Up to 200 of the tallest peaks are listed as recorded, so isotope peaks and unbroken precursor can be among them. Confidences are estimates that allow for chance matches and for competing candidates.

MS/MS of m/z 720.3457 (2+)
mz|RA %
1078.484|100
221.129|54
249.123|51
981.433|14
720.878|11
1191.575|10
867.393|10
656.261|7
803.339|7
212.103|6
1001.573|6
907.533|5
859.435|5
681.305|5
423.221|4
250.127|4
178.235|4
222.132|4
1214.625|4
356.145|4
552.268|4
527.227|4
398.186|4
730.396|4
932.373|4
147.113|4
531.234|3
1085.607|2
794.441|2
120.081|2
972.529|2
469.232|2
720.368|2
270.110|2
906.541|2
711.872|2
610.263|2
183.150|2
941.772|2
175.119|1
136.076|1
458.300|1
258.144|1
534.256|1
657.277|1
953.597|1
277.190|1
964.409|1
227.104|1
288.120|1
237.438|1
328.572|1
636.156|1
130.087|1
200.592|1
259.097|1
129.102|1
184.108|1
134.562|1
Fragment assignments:
120.081 immonium F
129.102 y(1)-H2O
130.087 y(1)-NH3
147.113 y(1)
184.108 internal PN-CO
212.103 internal PN
221.129 a(2)
222.132 a(2) 13C
249.123 b(2)
250.127 b(2) 13C
258.144 y(2)-H2O
398.186 internal PNW
423.221 y(3)
527.227 internal PNWE
531.234 y(8)-NH3^2+
534.256 y(4)-H2O
552.268 y(4)
681.305 y(5)
803.339 internal PNWEEF
867.393 y(6)
964.409 y(7)-NH3
981.433 y(7)
1078.484 y(8)
1191.575 y(9)
Rank 1: TFIPNWEEFEK
Confidence: confident, 99%
Modified residues: none
Calculated monoisotopic mass: 1438.6769 Da
Precursor mass error: -0.0 ppm
Matched intensity: 76%
Cleavages seen: 8 of 10
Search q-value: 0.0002
Residues whose order the peaks leave open: T1-F2, F9-E10

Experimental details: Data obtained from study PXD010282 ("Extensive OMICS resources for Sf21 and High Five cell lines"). Organisms in this study: Spodoptera frugiperda and Trichoplusia ni. Experimental condition: strain: High Five; material: cells; extract: tryptic peptides, high pH reversed-phase prefractionated; method: MaxQuant Andromeda peak list, HCD FTMS. The proteins had been digested by trypsin. Fragment peaks have been charge-reduced to 1+ wherever their charge could be determined.